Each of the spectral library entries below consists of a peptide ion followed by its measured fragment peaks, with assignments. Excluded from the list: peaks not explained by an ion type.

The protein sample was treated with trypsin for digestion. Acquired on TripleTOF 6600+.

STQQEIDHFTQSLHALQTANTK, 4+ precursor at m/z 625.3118
116.069 = 7998 y2-NH3^2
130.086 = 2001 y1-NH3
147.114 = 3000 y1
189.086 = 7983 b2
248.160 = 2000 y2
300.118 = 2000 b3-NH3
362.205 = 2000 y3
461.708 = 2000 b8-NH3^2
534.281 = 2000 y5
592.324 = 3000 y11^2
621.059 = 7002 precursor-NH3^4
642.336 = 3000 y17^3
685.347 = 3999 y18^3
728.031 = 6006 y19^3
775.427 = 7061 y7
846.462 = 8999 y8
1811.929 = 3000 y16
2165.088 = 7998 y19-NH3
2293.139 = 10000 y20-NH3
Probability: 99%

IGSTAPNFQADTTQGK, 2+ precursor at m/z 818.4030
204.133 = 757 y2
341.182 = 303 b4-H2O
402.235 = 303 a5
412.220 = 1060 b5-H2O
430.237 = 1362 b5
433.242 = 454 y4
534.286 = 757 y5
639.307 = 757 y12^2
649.302 = 303 y6
720.352 = 698 y7
733.355 = 303 y14^2
916.452 = 307 b9
995.478 = 909 y9
1109.533 = 909 y10
1189.569 = 303 y11-NH3
1206.583 = 10000 y11
1277.605 = 757 y12
1635.790 = 2013 precursor
Probability: 99%

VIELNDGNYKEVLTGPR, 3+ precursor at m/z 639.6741
175.116 = 139 y1
185.166 = 5117 a2
213.159 = 2054 b2
215.137 = 279 LT internal
272.164 = 139 y5^2
329.191 = 186 y3
342.202 = 1171 b3
430.241 = 374 y4
455.286 = 186 b4
472.201 = 186 ELND internal
543.325 = 675 y5
642.395 = 325 y6
731.867 = 1639 y13^2
771.437 = 577 y7
844.427 = 391 y15-NH3^2
899.523 = 418 y8
1062.609 = 189 y9
1233.659 = 606 y11
1275.638 = 111 b11
1575.810 = 2488 y14
1686.850 = 1050 y15-H2O
1704.850 = 10000 y15
1817.940 = 1482 y16
Probability: 99%